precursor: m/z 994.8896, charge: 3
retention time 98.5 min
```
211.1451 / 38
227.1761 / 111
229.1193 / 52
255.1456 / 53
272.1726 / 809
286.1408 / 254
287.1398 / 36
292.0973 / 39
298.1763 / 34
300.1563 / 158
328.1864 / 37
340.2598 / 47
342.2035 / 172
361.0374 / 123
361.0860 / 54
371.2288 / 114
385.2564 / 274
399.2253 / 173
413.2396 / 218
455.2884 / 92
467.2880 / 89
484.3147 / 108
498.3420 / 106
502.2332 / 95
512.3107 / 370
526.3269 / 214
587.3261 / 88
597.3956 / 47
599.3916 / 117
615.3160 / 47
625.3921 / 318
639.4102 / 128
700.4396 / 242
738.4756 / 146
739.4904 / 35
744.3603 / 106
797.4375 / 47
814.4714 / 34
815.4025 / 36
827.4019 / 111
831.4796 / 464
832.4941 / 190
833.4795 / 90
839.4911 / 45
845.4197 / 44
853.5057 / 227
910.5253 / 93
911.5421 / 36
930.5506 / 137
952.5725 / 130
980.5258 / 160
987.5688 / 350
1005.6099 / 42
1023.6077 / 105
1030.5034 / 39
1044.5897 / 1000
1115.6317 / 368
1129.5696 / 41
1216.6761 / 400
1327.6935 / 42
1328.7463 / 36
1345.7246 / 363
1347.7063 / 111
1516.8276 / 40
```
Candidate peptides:
* VADLLLLDVAPLSM(+15.99)GLETAGGVMTTLIPR	about even
* VADILLLDVAPLSM(+15.99)GLETAGGVMTTLIPR	about even
Measured neutral mass: 2981.647 Da
Annotation for the leading candidate: 211.1451 is int. PL, 227.1761 is int. LL, 229.1193 is int. DL, 255.1456 is y2-NH3, 272.1726 is y2, 286.1408 is b3, 292.0973 is int. SM(+15.99)G, 298.1763 is int. PLS, 300.1563 is int. ADL, 328.1864 is int. LDV, 340.2598 is int. LLL, 342.2035 is int. DLL, 371.2288 is a4, 385.2564 is y3, 399.2253 is b4, 413.2396 is int. ADLL, 455.2884 is int. DLLL, 484.3147 is a5, 498.3420 is y4, 502.2332 is int. PLSM(+15.99)G, 512.3107 is b5, 597.3956 is a6, 599.3916 is y5, 615.3160 is int. PLSM(+15.99)GL, 625.3921 is b6, 700.4396 is y6, 738.4756 is b7, 831.4796 is y7, 853.5057 is b8, 930.5506 is y8, 952.5725 is b9, 980.5258 is y19^2, 987.5688 is y9, 1005.6099 is b10-H2O, 1023.6077 is b10, 1044.5897 is y10, 1115.6317 is y11, 1216.6761 is y12, 1327.6935 is y13-H2O, 1345.7246 is y13

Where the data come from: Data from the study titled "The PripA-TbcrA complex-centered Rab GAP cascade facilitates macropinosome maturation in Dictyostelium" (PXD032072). The sample material stems from Dictyostelium discoideum. Protease for the digest: trypsin. The instrument was Q Exactive, and the fragmentation method was HCD.